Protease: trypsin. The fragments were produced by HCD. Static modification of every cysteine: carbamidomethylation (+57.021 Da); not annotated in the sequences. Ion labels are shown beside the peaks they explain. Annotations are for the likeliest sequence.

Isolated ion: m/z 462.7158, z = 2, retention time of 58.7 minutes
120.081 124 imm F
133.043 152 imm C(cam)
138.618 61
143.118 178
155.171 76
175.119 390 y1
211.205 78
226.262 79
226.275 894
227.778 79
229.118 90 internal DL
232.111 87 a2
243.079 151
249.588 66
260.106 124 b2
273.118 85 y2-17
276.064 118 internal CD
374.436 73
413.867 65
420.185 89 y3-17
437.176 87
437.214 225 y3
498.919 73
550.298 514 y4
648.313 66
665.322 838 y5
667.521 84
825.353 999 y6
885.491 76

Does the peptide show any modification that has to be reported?
No, there is none to report.

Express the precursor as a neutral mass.
From (m/z − 1.00728) × 2 we get 923.417 Da.

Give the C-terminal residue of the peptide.
Arginine (R)

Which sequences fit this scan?
VCDLFDR
Match probability: 0.99

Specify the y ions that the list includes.
y1, y3, y4, y5 and y6.

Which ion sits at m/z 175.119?
The m/z 175.119 peak is y1, meaning the last residue (R), charge 1+.